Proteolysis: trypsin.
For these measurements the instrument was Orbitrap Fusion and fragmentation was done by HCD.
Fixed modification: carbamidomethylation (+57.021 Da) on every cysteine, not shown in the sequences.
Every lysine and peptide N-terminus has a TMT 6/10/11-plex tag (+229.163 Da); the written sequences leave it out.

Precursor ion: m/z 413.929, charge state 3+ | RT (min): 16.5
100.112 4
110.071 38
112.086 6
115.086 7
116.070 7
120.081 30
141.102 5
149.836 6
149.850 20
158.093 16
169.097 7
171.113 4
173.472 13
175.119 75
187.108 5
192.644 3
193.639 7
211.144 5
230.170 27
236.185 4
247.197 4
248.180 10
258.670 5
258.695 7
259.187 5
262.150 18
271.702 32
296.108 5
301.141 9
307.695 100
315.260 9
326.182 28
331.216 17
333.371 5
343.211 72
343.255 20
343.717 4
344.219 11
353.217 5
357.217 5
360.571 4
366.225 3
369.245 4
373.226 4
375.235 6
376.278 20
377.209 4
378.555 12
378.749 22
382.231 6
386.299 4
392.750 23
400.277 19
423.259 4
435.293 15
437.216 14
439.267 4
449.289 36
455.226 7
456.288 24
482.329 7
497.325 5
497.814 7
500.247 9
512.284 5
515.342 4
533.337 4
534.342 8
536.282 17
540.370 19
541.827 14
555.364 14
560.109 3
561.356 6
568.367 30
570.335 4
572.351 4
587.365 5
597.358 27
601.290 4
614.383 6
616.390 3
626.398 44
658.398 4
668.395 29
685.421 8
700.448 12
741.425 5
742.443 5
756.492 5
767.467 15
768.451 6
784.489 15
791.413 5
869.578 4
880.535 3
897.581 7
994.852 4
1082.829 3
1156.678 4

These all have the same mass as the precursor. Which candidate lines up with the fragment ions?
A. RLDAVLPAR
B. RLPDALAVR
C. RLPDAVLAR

Result: A, RLDAVLPAR.

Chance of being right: 99%
Ions assigned:
| m/z | ion |
|---|---|
| 307.70 | b3++ |
| 175.12 | y1 |
| 343.21 | y3 |
| 626.40 | y6 |
| 449.29 | b6++ |
| 668.40 | b4-NH3 |
| 326.18 | y3-NH3 |
| 597.36 | b3-NH3 |
| 230.17 | cleaved tag |
| 456.29 | y4 |
| 392.75 | b5++ |
| 158.09 | y1-NH3 |
| 767.47 | b5-NH3 |
| 784.49 | b5 |
| 555.36 | y5 |
| 685.42 | b4 |
| 897.58 | b6 |
| 482.33 | b2-NH3 |
| 497.81 | b7++ |
| 193.64 | b1++ |
| 169.10 | internal-PA |
| 614.38 | b3 |
| 112.09 | Imm-R-NH3 |
| 741.43 | y7 |
| 211.14 | internal-LP |
| 756.49 | a5 |
| 141.10 | internal-PA-CO |
| 869.58 | a6 |
| 439.27 | y4-NH3 |
| 533.34 | b8++ |
| 171.11 | internal-AV |
| 880.54 | b6-NH3 |